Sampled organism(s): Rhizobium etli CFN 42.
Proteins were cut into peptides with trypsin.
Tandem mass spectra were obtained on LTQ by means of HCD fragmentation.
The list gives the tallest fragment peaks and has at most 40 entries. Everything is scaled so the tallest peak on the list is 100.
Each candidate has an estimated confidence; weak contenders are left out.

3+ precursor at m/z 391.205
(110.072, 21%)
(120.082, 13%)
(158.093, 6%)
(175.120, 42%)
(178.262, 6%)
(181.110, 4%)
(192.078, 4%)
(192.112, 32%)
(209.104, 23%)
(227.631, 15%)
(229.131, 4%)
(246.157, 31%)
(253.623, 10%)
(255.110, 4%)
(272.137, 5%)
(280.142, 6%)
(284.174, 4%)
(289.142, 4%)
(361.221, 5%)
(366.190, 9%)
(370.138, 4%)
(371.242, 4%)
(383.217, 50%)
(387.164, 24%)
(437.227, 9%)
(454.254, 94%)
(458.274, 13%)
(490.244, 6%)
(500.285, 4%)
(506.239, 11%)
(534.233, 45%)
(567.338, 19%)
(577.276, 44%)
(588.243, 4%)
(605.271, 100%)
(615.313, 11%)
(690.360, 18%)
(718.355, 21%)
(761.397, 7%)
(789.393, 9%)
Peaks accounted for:
* 175.120 = y(1)
* 246.157 = y(2)
* 383.217 = y(3)
* 192.112 = y(3)^2
* 454.254 = y(4)
* 227.631 = y(4)^2
* 567.338 = y(5)
* 284.174 = y(5)^2
* 272.137 = b(2)
* 387.164 = b(3)
* 534.233 = b(4)
* 605.271 = b(5)
* 718.355 = b(6)
* 789.393 = b(7)
* 158.093 = y(1)-NH3
* 229.131 = y(2)-NH3
* 366.190 = y(3)-NH3
* 437.227 = y(4)-NH3
* 255.110 = b(2)-NH3
* 370.138 = b(3)-NH3
* 588.243 = b(5)-NH3
* 490.244 = b(9)-H2O^2
* 506.239 = a(4)
* 577.276 = a(5)
* 690.360 = a(6)
* 761.397 = a(7)
* 181.110 = int. AH-CO
* 209.104 = int. AH
* 280.142 = int. AHA
* 110.072 = immonium H
* 120.082 = immonium F
Candidate peptides:
- DRDFAIAHAR	99%
Modifications: none
Chemical formula: C50H78N18O15
Monoisotopic mass: 1170.5894 Da
Explained intensity: 92%
Bond coverage: 8 of 9
Protein match: Regulator protein (RHE_CH01221, Q2KAW0)
Protein positions: 450-459
Organism: Rhizobium etli
Neutral mass: 1170.593 Da
Probable co-eluting peptide: RTLEDTPSVR, charge 3, m/z 391.88; its peaks: y(3) 361.221, b(3) 371.242, y(4) 458.274, b(4) 500.285, b(5) 615.313